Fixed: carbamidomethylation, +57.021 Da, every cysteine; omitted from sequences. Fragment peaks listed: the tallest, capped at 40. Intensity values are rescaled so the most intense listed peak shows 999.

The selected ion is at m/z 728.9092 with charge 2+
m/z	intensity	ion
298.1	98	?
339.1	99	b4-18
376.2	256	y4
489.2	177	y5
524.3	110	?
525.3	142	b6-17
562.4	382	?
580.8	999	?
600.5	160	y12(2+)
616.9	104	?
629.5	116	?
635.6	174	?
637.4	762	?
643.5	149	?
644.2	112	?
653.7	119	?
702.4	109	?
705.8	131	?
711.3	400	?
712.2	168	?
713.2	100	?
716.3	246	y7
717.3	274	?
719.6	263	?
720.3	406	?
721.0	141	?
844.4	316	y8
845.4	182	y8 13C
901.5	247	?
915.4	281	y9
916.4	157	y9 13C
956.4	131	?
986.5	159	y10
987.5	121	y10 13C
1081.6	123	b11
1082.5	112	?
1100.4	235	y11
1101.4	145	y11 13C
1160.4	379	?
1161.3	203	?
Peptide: GISVNAAQNLLGTAK (almost certain, 99%)
Molecular formula: C62H109N19O21
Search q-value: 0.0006
Neutral mass: 1455.804 Da
Order not fixed by the main ion series: G1-S3, N9-L10, G12-K15

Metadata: Proteins were digested with trypsin. The data were collected using CID fragmentation. Fragment masses are of low resolution, good to about 0.5 m/z.